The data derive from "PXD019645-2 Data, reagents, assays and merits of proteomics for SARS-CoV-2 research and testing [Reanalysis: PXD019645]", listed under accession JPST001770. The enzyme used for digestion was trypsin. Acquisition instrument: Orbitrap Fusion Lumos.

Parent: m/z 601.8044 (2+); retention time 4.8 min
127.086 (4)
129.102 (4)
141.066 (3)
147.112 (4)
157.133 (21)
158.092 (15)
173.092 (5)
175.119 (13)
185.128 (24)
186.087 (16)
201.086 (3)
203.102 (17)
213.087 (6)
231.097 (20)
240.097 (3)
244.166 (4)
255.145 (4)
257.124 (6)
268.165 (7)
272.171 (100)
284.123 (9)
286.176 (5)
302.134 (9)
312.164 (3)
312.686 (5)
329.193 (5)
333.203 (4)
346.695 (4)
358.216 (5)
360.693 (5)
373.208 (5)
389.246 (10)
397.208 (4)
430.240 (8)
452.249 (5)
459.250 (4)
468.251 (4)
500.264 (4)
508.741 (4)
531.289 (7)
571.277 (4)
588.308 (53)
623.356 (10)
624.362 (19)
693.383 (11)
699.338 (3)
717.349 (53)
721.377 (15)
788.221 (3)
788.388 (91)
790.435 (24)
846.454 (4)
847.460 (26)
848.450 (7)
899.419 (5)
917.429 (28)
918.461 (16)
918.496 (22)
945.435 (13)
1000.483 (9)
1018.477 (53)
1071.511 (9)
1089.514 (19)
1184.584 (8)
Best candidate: LATEAEGTTGPR
Confidence: 99%
Elemental formula: C49H83N15O20
Precursor mass error: +0.3 ppm
Matched intensity: 68%
Bonds covered: 11 of 11
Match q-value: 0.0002
Residues the ladder does not order: none
Annotated peaks:
  175.119 y1
  272.171 y2
  329.193 y3
  430.240 y4
  531.289 y5
  588.308 y6
  717.349 y7
  788.388 y8
  917.429 y9
  1018.477 y10
  1089.514 y11
  185.128 b2
  286.176 b3
  158.092 y1-NH3
  255.145 y2-NH3
  312.164 y3-NH3
  571.277 y6-NH3
  699.338 y7-H2O
  899.419 y9-H2O
  1071.511 y11-H2O
  268.165 b3-H2O
  397.208 b4-H2O
  157.133 a2
  173.092 internal AT
  201.086 internal EA
  203.102 internal TT
  213.087 internal TE-H2O
  231.097 internal TE
  284.123 internal ATE-H2O
  302.134 internal ATE